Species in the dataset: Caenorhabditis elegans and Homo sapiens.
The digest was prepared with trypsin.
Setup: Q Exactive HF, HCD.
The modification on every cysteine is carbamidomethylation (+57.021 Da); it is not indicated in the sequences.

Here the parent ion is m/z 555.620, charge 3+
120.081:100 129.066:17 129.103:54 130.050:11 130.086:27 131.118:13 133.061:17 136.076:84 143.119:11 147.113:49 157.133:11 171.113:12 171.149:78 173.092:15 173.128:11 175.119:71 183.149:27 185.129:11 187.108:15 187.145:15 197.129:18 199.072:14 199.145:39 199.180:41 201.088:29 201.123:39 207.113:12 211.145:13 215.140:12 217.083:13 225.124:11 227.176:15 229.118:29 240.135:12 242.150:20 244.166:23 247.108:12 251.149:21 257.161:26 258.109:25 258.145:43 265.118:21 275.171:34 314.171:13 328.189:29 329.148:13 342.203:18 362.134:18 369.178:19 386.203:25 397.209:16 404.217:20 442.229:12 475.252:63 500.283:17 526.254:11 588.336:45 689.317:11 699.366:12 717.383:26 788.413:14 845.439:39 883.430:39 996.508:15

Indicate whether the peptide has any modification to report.
Nope.

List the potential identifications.
  VVEYSELGAELAEQK, firm

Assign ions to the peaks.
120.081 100 unknown
129.066 17 unknown
129.103 54 y1-H2O
130.050 11 unknown
130.086 27 y1-NH3
131.118 13 unknown
133.061 17 unknown
136.076 84 Y immonium
143.119 11 unknown
147.113 49 y1
157.133 11 unknown
171.113 12 unknown
171.149 78 a2
173.092 15 unknown
173.128 11 unknown
175.119 71 unknown
183.149 27 unknown
185.129 11 unknown
187.108 15 unknown
187.145 15 unknown
197.129 18 unknown
199.072 14 unknown
199.145 39 b2
199.180 41 unknown
201.088 29 unknown
201.123 39 unknown
207.113 12 unknown
211.145 13 unknown
215.140 12 unknown
217.083 13 unknown
225.124 11 unknown
227.176 15 unknown
229.118 29 unknown
240.135 12 unknown
242.150 20 internal LGA
244.166 23 unknown
247.108 12 unknown
251.149 21 unknown
257.161 26 y2-H2O
258.109 25 internal GAE
258.145 43 y2-NH3
265.118 21 unknown
275.171 34 y2
314.171 13 internal AEL
328.189 29 b3
329.148 13 internal AEQ
342.203 18 unknown
362.134 18 unknown
369.178 19 unknown
386.203 25 y3-H2O
397.209 16 unknown
404.217 20 y3
442.229 12 internal LAEQ
475.252 63 y4
500.283 17 unknown
526.254 11 unknown
588.336 45 y5
689.317 11 b6-H2O
699.366 12 y6-H2O
717.383 26 y6
788.413 14 y7
845.439 39 y8
883.430 39 unknown
996.508 15 unknown